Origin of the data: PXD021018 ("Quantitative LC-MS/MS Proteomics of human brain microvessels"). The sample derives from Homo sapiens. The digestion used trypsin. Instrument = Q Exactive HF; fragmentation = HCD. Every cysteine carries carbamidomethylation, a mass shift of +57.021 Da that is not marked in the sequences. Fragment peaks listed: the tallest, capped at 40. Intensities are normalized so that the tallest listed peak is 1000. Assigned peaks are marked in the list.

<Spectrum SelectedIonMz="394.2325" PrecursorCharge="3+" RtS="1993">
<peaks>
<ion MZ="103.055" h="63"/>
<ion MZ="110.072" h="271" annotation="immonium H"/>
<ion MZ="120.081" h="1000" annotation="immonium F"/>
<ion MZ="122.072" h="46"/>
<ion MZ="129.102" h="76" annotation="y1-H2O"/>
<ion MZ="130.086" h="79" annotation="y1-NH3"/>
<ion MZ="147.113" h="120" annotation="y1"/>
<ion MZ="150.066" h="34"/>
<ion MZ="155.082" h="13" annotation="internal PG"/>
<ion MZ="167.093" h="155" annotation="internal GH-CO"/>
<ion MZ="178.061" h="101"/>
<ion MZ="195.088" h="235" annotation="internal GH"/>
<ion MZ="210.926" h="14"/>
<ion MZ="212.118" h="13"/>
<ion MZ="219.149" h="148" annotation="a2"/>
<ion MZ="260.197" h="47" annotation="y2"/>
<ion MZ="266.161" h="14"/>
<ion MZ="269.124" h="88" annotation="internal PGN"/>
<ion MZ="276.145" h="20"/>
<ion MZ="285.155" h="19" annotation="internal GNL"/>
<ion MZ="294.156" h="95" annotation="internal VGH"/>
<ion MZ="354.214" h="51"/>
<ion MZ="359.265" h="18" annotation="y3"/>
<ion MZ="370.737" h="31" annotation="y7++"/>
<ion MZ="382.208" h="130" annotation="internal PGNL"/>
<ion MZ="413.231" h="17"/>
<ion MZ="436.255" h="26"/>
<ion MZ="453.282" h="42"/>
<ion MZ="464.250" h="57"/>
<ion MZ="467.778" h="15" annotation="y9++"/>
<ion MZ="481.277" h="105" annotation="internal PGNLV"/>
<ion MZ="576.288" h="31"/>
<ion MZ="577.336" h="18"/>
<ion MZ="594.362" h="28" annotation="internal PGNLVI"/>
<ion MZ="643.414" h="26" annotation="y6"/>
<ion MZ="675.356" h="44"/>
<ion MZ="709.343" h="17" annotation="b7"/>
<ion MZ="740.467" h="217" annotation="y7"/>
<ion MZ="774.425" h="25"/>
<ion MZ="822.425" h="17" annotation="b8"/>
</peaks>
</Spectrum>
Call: FVGHPGNLVIK (0.99)
PTMs: none | Mass error: -0.6 ppm | Explained intensity: 83% | Cleavages seen: 7 of 10 | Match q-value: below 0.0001 | Organism: Homo sapiens | Observed mass: 1179.676 Da | Peptide ends: one end was not made by the enzyme | Order taken from the database: F1-V2, G3-H4, G6-N7